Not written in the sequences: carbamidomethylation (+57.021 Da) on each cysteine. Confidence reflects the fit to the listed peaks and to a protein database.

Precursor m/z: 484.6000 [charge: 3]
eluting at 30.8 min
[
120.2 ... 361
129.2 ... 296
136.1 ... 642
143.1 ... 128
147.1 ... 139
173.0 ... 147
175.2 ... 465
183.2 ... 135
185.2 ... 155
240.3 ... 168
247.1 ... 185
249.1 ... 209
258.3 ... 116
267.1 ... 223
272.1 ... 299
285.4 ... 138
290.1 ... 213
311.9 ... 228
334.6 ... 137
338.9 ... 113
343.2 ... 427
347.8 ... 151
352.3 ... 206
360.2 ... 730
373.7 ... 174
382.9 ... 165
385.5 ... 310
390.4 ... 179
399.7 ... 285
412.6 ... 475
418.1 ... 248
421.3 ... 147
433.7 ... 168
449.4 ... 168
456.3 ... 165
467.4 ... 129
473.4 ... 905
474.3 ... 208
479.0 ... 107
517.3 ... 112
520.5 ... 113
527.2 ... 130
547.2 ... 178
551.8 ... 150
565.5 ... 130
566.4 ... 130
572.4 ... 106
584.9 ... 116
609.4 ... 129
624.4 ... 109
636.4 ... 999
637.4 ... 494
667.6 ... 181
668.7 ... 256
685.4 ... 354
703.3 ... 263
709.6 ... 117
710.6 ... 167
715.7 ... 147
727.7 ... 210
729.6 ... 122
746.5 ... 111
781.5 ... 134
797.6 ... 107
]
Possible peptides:
  TSKTPTSIYLANR - 0.99
PTMs: none | Theoretical neutral mass: 1450.7780 Da | Error: +0.1 ppm | Matched intensity: 38% | Protein match: Putative pyruvate, phosphate dikinase regulatory protein (BK022_14095, A0A1S1P4X5) | Position in protein: 155-167
Peak assignments: 636.4 y5, 473.4 y4, 360.2 y3, 136.1 immonium Y, 637.4 y5 M+1, 175.2 y1, 343.2 b7-18^2 or y3-17, 703.3 b7, 474.3 y4 M+1, 352.3 b7^2, 547.2 b10^2, 258.3 b5^2

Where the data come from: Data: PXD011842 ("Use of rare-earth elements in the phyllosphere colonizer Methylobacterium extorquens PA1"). The sample was taken from Methylorubrum extorquens PA1. Experimental condition: strain: PA1; material: bacterial cells. Protease used: trypsin. Instrument used: Orbitrap Fusion. Fragmentation used: HCD. Low-resolution MS/MS; allow 0.5 m/z on fragment masses.